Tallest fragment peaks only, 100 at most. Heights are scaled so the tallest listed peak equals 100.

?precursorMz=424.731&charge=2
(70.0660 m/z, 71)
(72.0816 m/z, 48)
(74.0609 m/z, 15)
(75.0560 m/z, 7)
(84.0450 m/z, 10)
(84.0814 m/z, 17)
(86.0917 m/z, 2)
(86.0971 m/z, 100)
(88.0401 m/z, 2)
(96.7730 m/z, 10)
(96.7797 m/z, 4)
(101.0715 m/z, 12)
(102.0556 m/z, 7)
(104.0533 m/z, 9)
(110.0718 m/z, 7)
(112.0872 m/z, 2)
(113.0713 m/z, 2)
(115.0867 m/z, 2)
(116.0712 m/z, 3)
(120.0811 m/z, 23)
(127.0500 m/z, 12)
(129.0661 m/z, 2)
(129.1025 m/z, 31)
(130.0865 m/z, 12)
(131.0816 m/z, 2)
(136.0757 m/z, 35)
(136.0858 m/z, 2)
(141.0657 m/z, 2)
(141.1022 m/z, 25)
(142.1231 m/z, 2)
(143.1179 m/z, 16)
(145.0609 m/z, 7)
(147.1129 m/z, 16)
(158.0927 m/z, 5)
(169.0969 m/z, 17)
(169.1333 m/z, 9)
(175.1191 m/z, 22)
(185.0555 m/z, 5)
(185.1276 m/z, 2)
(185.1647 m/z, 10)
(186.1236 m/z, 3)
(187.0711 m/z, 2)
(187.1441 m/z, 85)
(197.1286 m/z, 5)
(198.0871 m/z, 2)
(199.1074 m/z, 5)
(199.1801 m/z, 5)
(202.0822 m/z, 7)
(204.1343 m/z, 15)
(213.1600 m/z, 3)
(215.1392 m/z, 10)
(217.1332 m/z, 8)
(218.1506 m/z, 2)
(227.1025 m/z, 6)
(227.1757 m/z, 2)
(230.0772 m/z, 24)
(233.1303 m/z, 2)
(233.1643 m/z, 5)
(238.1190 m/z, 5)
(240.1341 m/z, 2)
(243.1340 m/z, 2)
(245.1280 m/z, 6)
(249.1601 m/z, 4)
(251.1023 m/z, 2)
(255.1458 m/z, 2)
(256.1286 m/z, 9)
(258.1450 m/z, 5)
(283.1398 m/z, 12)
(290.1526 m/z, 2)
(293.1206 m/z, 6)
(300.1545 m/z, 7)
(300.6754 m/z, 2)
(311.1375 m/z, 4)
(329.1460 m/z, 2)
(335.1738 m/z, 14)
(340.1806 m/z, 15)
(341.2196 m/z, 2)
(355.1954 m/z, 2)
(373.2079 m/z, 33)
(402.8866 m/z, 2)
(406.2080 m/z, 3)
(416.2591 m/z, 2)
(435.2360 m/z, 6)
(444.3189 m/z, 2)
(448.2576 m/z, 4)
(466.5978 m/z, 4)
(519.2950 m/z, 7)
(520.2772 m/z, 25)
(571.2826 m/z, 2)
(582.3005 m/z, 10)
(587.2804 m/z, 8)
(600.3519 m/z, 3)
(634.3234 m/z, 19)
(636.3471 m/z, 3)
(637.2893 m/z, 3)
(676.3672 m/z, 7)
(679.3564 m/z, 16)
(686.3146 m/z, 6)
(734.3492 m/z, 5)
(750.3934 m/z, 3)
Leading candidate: TIDALM[+57.0215]K
Assignment confidence: 0.75
Alternative assignments: another sequence or form [0.25]
Annotated peaks: 74.0609 = a1, 84.0814 = immonium K-NH3, 86.0971 = immonium L/I, 88.0401 = immonium D, 104.0533 = immonium M, 129.1025 = y1-H2O, 130.0865 = y1-NH3, 147.1129 = y1, 187.1441 = a2, 197.1286 = b2-H2O, 215.1392 = b2, 300.1545 = int IDA, 335.1738 = y2, 448.2576 = y3, 519.2950 = y4, 634.3234 = y5

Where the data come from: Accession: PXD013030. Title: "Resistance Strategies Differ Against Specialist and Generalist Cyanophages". Sample conditions: organism: Synechococcus; treatment: cyanophage infection. Peptides were generated by digestion with trypsin. The measurements used Q Exactive as the mass spectrometer and HCD for fragmentation.